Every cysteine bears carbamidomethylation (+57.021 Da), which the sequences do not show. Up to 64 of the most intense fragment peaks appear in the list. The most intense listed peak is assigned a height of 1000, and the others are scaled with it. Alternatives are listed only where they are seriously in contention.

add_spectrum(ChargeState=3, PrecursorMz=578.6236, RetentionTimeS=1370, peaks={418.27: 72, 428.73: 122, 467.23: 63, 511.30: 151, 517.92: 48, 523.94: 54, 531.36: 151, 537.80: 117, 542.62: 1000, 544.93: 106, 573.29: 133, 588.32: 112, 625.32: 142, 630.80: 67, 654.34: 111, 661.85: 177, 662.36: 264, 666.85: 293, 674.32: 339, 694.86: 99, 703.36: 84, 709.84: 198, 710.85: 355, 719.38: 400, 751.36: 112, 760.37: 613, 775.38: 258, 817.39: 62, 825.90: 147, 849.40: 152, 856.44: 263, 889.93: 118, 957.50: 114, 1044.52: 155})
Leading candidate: TLTASDTSTHGGFSVPR [confident, 99%]
Formula: C73H116N22O27
Calculated monoisotopic mass: 1732.8380 Da
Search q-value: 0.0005
Assignments:
- 428.73: y8^2
- 544.93: y16^3
- 573.29: y11^2
- 588.32: y5-NH3
- 630.80: y12^2
- 662.36: y6
- 674.32: y13^2
- 709.84: y14^2
- 719.38: y7
- 751.36: y15-H2O^2
- 760.37: y15^2
- 856.44: y8
- 957.50: y9
- 1044.52: y10

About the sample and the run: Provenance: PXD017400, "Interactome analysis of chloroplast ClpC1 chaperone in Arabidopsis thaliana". Sample origin: Arabidopsis thaliana. Sample details: material: rosette leaf, StrepTactin affinity eluate. Digestion protease: trypsin. The measurements were made on Q Exactive.